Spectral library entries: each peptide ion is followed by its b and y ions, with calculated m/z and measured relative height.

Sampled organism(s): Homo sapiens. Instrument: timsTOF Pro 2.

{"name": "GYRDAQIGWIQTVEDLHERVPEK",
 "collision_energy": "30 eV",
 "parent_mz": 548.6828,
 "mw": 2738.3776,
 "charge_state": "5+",
 "mzs": [373.208,447.743,472.277,504.285,524.254,561.799,626.320,628.378,675.854,691.316,726.378,757.420,790.407,804.400,809.405,846.949,861.421,894.479,923.460,939.989,968.500,1007.563,1047.501,1122.590,1124.590,1251.633,1260.154],
 "intensities": [35.23,91.21,78.61,61.62,67.92,71.68,50.93,88.67,72.31,81.15,75.49,65.43,65.43,6.29,15.10,43.41,100.00,44.02,65.43,69.82,49.05,31.45,37.11,50.29,26.42,41.50,5.66],
 "ion": ["y3","y7²⁺","y4","y8²⁺","b9²⁺","y9²⁺","y10²⁺","y5","y11²⁺","b6","y12²⁺","y6","y13²⁺","b7","b14²⁺","y14²⁺","b8","y7","b16²⁺","y15²⁺","y16²⁺","y8","b9","y9","y19²⁺","y10","y21²⁺"]}

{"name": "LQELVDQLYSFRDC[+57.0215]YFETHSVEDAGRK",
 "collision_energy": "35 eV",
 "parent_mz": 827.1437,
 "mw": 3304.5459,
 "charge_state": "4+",
 "mzs": [242.150,371.193,431.272,484.277,546.299,550.278,583.345,675.342,769.865,826.430,849.881,861.442,1099.549,1102.495,1240.569],
 "intensities": [53.12,48.61,7.98,31.25,25.68,32.64,29.17,36.82,39.94,100.00,24.66,30.91,27.44,28.81,31.59],
 "ion": ["b2","b3","y4","b4","y5","y10²⁺","b5","y6","y13²⁺","b7","y14²⁺","y8","y10","y18²⁺","y20²⁺"]}

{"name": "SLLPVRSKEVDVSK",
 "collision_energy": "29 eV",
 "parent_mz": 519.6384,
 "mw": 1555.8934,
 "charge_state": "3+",
 "mzs": [234.145,333.213,441.282,446.243,448.240,547.309,555.338,612.851,622.354,676.351,678.896,735.438,753.462],
 "intensities": [28.15,25.00,28.37,19.54,22.69,23.32,22.06,23.95,62.60,5.46,100.00,14.28,12.18],
 "ion": ["y2","y3","b8²⁺","y8²⁺","y4","y5","b10²⁺","b11²⁺","y11²⁺","y6","y12²⁺","y13²⁺","b7"]}

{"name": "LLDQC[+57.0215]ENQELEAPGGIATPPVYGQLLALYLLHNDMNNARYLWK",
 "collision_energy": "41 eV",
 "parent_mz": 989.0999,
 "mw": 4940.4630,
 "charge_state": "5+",
 "mzs": [333.192,598.306,759.334,781.370,894.454,975.986,1001.436,1032.528,1064.564,1068.046,1124.588,1130.478,1243.562,1273.670,1372.605,1424.674,1443.642,1501.789,1552.313],
 "intensities": [53.08,46.92,43.07,79.98,53.08,62.30,32.30,63.09,100.00,35.38,65.38,89.21,60.79,71.53,38.45,26.93,42.31,36.91,6.92],
 "ion": ["y2","y9²⁺","b6","y12²⁺","y14²⁺","y15²⁺","b8","y16²⁺","y8","y17²⁺","y18²⁺","b9","b10","y21²⁺","b11","y11","b12","y25²⁺","y26²⁺"]}

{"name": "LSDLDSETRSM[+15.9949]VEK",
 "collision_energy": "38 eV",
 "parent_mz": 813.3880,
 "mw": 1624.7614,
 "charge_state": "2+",
 "mzs": [316.150,544.261,1082.515,1197.542,1251.552],
 "intensities": [94.34,94.34,100.00,39.77,59.08],
 "ion": ["b3","b5","y9","y10","b11"]}

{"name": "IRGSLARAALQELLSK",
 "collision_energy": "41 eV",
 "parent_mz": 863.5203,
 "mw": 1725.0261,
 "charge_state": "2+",
 "mzs": [414.246,527.330,589.356,754.468,896.542,901.535,1137.685,1266.728,1312.795,1456.848],
 "intensities": [79.00,99.02,100.00,58.98,54.00,49.00,58.01,58.01,39.99,36.01],
 "ion": ["b4","b5","y5","b7","b9","y8","b11","b12","y12","y14"]}

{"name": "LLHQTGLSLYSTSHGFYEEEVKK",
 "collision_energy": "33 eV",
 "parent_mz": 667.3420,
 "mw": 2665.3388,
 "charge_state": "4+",
 "mzs": [275.208,325.685,381.206,425.743,492.293,593.341,607.332,632.361,633.312,650.362,676.828,727.352,761.404,763.446,770.868,850.478,852.399,871.947,908.941,924.467,952.457,953.478,963.562,1037.510,1088.034,1128.557,1147.042],
 "intensities": [94.38,45.80,40.92,20.98,25.17,27.61,27.27,55.96,18.88,66.46,31.13,39.87,37.06,38.82,100.00,53.52,61.87,38.11,32.18,18.88,58.06,57.71,23.78,28.66,27.61,12.24,22.73],
 "ion": ["y2","b6²⁺","y6²⁺","b8²⁺","b4","b5","b11²⁺","y5","y10²⁺","b6","y11²⁺","y12²⁺","y6","b7","y13²⁺","b8","y14²⁺","b16²⁺","y15²⁺","y7","y16²⁺","b17²⁺","b9","y18²⁺","y19²⁺","y9","b20²⁺"]}

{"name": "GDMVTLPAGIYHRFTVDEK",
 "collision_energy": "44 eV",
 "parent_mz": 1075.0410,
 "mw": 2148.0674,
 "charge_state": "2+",
 "mzs": [617.296,738.367,955.492,1118.555,1364.696,1435.733,1532.786],
 "intensities": [100.00,7.53,46.58,60.94,41.77,6.16,14.38],
 "ion": ["b6","y6","b10","b11","y11","y12","y13"]}

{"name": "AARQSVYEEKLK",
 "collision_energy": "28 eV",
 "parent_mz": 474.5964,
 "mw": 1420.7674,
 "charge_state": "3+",
 "mzs": [257.640,260.197,299.183,307.174,323.692,388.292,405.224,427.241,498.274,514.273,517.334,581.796,613.342,638.338,640.354,646.377,675.872,776.405,809.440,905.448,908.509,1034.490],
 "intensities": [26.00,19.20,20.59,1.75,16.24,30.03,19.90,32.10,16.41,97.56,12.92,47.63,99.32,19.20,22.86,53.08,24.78,15.71,100.00,8.73,18.32,8.37],
 "ion": ["b5²⁺","y2","b3","b6²⁺","y5²⁺","y3","y6²⁺","b4","y8²⁺","b5","y4","b10²⁺","b6","b11²⁺","y10²⁺","y5","y11²⁺","b7","y6","b8","y7","b9"]}

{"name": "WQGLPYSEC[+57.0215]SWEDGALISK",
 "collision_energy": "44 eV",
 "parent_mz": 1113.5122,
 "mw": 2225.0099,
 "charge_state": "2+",
 "mzs": [315.145,347.229,372.167,460.313,485.251,531.350,588.372,745.367,832.399,832.441,961.441,1018.520,1208.504,1265.583],
 "intensities": [91.31,81.74,67.82,62.60,100.00,47.83,75.63,43.48,57.37,49.56,56.54,24.35,49.56,26.10],
 "ion": ["b2","y3","b3","y4","b4","y5","y6","b6","b7","y8","b8","y9","b10","y11"]}

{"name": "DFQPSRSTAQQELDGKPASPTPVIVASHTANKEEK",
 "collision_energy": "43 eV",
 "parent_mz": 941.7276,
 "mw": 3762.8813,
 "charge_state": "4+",
 "mzs": [276.155,391.161,522.259,607.312,718.373,744.857,802.371,818.379,819.421,894.929,904.481,919.427,943.456,956.480,988.526,1022.490,1043.512,1052.573,1114.549,1121.540,1138.598,1213.617,1219.601,1276.143,1375.624,1425.770],
 "intensities": [33.91,56.74,80.13,48.54,66.06,29.25,67.82,28.66,14.62,35.67,43.85,38.01,29.25,56.15,87.16,53.81,36.84,44.43,38.60,63.72,100.00,50.29,47.36,40.94,33.91,5.26],
 "ion": ["y2","b3","y9²⁺","y11²⁺","y6","b13²⁺","b14²⁺","b7","y7","b16²⁺","y17²⁺","b8","b17²⁺","y8","y19²⁺","b19²⁺","y9","y20²⁺","y10","b21²⁺","y22²⁺","y11","b23²⁺","b24²⁺","b12","y13"]}

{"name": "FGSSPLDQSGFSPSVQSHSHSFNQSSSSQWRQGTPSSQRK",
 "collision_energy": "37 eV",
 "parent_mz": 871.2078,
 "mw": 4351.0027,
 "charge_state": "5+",
 "mzs": [351.698,379.161,589.298,605.337,702.389,704.325,816.914,832.384,860.430,903.946,967.975,976.437,988.517,1024.996,1035.469,1123.505,1142.047,1210.537],
 "intensities": [98.58,100.00,50.00,46.48,87.30,7.04,77.44,68.99,91.55,94.38,68.31,48.58,35.91,50.68,73.93,52.10,59.13,66.21],
 "ion": ["y6²⁺","b4","b6","y5","y6","b7","y14²⁺","b8","y15²⁺","y16²⁺","y17²⁺","b10","y9","y18²⁺","b20²⁺","b11","y20²⁺","b12"]}

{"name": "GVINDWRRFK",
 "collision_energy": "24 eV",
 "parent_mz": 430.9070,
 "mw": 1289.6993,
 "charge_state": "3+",
 "mzs": [396.735,421.219,454.248,511.270,567.812,572.804,617.346],
 "intensities": [96.68,61.52,47.80,83.50,100.00,64.31,63.18],
 "ion": ["y5²⁺","b7²⁺","y6²⁺","y7²⁺","y8²⁺","b9²⁺","y9²⁺"]}

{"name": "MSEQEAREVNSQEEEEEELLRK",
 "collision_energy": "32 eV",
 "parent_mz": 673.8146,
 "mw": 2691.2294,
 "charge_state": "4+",
 "mzs": [303.214,348.122,416.298,476.181,481.206,523.280,529.382,587.761,652.322,658.425,816.889,824.349,832.362,916.510,930.945,961.404,1045.552,1060.473,1174.595,1303.638],
 "intensities": [90.09,8.26,100.00,54.54,62.79,23.96,79.35,94.24,66.94,87.60,81.84,95.02,45.46,37.18,46.29,84.28,17.36,83.45,28.10,31.40],
 "ion": ["y2","b3","y3","b4","b8²⁺","y8²⁺","y4","b10²⁺","y10²⁺","y5","y13²⁺","b14²⁺","b7","y7","y15²⁺","b8","y8","b9","y9","y10"]}